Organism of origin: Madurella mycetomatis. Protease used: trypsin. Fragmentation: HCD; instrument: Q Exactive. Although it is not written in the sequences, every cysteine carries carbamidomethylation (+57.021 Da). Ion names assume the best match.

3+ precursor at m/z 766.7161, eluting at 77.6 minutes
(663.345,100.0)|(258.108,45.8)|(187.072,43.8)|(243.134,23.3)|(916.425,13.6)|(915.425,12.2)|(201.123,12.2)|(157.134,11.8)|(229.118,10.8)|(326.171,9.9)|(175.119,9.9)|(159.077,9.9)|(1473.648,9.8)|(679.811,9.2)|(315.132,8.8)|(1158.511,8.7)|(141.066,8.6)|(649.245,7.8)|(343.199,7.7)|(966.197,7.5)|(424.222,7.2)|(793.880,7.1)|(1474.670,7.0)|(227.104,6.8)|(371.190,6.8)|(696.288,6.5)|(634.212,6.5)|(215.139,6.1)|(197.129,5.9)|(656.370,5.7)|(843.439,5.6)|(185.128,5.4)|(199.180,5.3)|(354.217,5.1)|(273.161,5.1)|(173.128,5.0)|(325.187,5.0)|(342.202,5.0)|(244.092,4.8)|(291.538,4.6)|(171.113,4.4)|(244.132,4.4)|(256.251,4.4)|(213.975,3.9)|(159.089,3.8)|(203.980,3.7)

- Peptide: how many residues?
  The peptide has 20 residues.

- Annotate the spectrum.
  663.35 (y5), 258.11 (b3), 187.07 (b2), 243.13 (IE internal), 916.43 (y7 M+1), 915.43 (y7), 201.12 (SL internal), 157.13 (AI-CO internal), 229.12 (EV internal), 326.17 (PEV internal), 175.12 (y1), 159.08 (a2), 1473.65 (y12), 679.81 (y11++), 1158.51 (y9), 343.20 (a4), 793.88 (y13++), 227.10 (PE internal), 371.19 (b4), 215.14 (IE-CO internal), 185.13 (AI internal), 173.13 (SL-CO internal), 342.20 (IEV internal), 244.09 (QD internal)

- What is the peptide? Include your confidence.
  {"GEAIIEVLDSLQDHDPEVYR": "99%"}

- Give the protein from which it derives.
  MMS19 nucleotide excision repair protein (MMYC01_209383, A0A175VRK3), residues 746 to 765.

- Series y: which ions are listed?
  y1, y5, y7, y9, y11, y12 and y13.

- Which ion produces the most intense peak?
  Ion: y5. m/z: 663.345. Corresponds to the last 5 residues (PEVYR), charge 1+.

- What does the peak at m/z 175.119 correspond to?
  That peak, m/z 175.119, is y1: the last residue (R), charge 1+.